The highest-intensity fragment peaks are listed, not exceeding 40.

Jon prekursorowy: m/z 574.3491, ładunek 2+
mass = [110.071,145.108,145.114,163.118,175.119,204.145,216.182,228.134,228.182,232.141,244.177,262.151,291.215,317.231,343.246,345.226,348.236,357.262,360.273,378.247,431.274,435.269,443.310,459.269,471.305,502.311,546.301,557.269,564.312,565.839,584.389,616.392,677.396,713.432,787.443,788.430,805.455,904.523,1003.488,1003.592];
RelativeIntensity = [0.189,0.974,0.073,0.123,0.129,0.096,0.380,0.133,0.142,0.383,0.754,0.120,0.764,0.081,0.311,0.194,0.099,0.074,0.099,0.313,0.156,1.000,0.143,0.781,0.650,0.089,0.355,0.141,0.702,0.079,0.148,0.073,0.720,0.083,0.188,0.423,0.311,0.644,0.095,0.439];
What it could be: {"[iTRAQ4plex]-VVQLEGSK[iTRAQ4plex]": "secure"}
PTMs: an iTRAQ 4-plex tag on the N-terminus and an iTRAQ 4-plex tag on K8; Formula: C45[13C]6H90N12[15N]2O15; Share of listed intensity explained: 72%; Bonds covered: 7 of 7; Neutral mass: 1146.684 Da; Residues the ladder does not order: none
Peak labels: 145.108 [whole tag] | 216.182 [a1] | 228.134 [VQ internal] | 244.177 [b1] | 291.215 [y1] | 343.246 [b2] | 378.247 [y2] | 435.269 [y3] | 443.310 [a3] | 471.305 [b3] | 546.301 [y4-H2O] | 564.312 [y4] | 565.839 [precursor-NH3²⁺] | 584.389 [b4] | 677.396 [y5] | 713.432 [b5] | 787.443 [y6-H2O] | 788.430 [y6-NH3] | 805.455 [y6] | 904.523 [y7]

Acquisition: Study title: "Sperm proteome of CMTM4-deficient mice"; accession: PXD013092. The biological source of the sample is Mus musculus. Sample conditions: material: sperm; itraq mix: Cmtm4 knockout and wild type. The proteins were cleaved with trypsin. Instrument for these spectra: Q Exactive.